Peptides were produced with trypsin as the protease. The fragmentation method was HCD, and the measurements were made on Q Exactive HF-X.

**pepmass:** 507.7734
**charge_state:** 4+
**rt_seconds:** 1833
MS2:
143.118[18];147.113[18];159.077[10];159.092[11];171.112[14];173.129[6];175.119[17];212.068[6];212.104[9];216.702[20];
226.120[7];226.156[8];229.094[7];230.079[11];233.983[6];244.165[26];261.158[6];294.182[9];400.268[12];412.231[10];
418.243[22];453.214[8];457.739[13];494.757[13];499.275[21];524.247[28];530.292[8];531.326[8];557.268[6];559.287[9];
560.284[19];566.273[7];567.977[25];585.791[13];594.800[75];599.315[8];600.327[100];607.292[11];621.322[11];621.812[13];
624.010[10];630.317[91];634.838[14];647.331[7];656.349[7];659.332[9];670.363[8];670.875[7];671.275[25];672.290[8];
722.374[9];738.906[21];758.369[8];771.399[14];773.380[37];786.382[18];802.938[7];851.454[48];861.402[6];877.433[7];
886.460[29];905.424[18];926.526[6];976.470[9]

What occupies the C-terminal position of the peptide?
It is arginine (R).

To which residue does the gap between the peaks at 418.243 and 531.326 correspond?
The residue matching the gap of 113.083 is leucine or isoleucine (L/I), residue mass 113.084.

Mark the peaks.
175.119  y1
418.243  y4
531.326  y5
738.906  y14^2
802.938  y15^2
851.454  y16^2
567.977  y16^3
600.327  y17^3
624.010  y18^3
159.077  b2
212.104  b3-18
226.120  PGA internal

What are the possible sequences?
{"ASAPPQHQERPGAVAIGSVR": "near certain"}

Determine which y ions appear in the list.
y1, y4, y5, y14, y15, y16, y17 and y18.